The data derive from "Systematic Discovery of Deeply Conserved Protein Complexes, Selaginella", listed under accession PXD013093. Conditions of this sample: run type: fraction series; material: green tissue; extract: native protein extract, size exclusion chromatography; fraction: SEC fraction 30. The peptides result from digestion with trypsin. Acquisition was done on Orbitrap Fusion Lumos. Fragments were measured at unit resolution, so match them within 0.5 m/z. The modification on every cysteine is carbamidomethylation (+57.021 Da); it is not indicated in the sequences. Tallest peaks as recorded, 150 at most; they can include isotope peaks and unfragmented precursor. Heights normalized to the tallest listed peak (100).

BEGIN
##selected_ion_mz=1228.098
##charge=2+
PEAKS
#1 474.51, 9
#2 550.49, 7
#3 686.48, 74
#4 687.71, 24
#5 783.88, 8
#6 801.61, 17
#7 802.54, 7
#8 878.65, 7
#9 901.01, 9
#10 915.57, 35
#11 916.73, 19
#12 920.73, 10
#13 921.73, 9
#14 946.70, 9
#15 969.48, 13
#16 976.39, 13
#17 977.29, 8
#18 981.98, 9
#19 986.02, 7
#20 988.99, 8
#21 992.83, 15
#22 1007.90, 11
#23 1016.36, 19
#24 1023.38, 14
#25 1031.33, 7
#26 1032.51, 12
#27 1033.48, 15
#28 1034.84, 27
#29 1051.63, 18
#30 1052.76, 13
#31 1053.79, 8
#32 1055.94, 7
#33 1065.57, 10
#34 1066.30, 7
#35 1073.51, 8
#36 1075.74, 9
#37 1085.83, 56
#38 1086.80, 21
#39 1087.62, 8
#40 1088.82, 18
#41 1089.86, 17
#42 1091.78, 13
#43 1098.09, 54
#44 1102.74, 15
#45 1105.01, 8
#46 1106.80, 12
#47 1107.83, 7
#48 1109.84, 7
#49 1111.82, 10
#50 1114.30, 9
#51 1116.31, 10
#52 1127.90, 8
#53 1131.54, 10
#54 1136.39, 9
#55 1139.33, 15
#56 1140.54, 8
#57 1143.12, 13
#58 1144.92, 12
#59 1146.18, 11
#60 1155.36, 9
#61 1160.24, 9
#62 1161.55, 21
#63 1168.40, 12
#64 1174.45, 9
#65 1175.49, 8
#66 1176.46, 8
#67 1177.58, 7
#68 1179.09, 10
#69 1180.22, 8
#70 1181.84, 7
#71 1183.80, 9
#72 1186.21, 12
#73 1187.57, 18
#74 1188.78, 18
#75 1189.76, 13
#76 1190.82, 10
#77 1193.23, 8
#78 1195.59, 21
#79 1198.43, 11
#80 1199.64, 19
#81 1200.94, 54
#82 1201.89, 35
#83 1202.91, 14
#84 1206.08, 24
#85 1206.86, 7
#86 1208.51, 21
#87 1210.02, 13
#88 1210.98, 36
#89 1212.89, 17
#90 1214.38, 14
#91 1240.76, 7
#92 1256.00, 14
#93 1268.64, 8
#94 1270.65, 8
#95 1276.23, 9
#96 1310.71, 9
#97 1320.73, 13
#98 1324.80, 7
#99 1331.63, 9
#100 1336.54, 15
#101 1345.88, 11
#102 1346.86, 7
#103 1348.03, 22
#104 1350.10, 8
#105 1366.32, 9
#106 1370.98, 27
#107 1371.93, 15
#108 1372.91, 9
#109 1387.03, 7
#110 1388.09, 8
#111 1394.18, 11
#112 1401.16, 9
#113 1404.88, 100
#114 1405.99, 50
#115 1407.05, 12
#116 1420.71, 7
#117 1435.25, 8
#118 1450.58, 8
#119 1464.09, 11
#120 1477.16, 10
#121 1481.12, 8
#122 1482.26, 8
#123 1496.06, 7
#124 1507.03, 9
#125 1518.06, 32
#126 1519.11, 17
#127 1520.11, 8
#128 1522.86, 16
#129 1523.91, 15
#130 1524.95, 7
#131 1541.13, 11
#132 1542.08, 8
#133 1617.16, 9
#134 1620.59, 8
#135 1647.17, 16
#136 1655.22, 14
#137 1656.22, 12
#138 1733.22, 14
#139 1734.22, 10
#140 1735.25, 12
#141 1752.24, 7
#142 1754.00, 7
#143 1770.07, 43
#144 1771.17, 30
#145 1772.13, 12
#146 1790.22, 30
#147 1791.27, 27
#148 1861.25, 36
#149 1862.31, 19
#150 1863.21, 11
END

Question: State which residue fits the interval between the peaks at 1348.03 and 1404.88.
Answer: Observed 56.85, residue mass 57.02, matched to glycine (G).

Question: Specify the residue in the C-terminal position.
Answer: R = arginine.

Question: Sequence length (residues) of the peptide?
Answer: Residue count: 23.

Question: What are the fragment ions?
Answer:
m/z 474.51: y(4)
m/z 686.48: y(6) +PD
m/z 801.61: y(7) +D
m/z 915.57: y(8) +N
m/z 1085.83: y(10) +GI
m/z 1200.94: y(11) +D
m/z 1348.03: y(12) +F
m/z 1404.88: y(13) +G
m/z 1518.06: y(14) +L
m/z 1733.22: y(16) +SQ
m/z 1790.22: y(17) +G
m/z 1861.25: y(18) +A
m/z 1016.36: y(20) 2+ +GL
m/z 1051.63: b(10)
m/z 1256.00: b(12) +GF
m/z 1370.98: b(13) +D
m/z 1541.13: b(15) +GI
m/z 1655.22: b(16) +N
m/z 1770.07: b(17) +D
m/z 1387.03: y(13)-H2O
m/z 1388.09: y(13)-NH3
m/z 920.73: b(9)-H2O
m/z 1034.84: b(10)-NH3
m/z 1091.78: b(11)-NH3
m/z 1752.24: b(17)-H2O
m/z 802.54: y(7) M+1
m/z 916.73: y(8) M+1
m/z 1052.76: b(10) M+1
m/z 1086.80: y(10) M+1
m/z 1201.89: y(11) M+1
m/z 1371.93: b(13) M+1
m/z 1405.99: y(13) M+1
m/z 1519.11: y(14) M+1
m/z 1542.08: b(15) M+1
m/z 1656.22: b(16) M+1
m/z 1734.22: y(16) M+1
m/z 1771.17: b(17) M+1
m/z 1791.27: y(17) M+1
m/z 1862.31: y(18) M+1

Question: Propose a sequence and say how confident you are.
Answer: FNYGLAGSQLGFDGINDPDIVSR
How sure: almost certain, 99%

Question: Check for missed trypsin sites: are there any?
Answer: It has none.

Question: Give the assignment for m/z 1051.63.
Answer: m/z 1051.63, ion b(10), the first 10 residues (FNYGLAGSQL), charge 1+.

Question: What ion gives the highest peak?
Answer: m/z 1404.88 is identified as y(13), representing the last 13 residues (GFDGINDPDIVSR), charge 1+.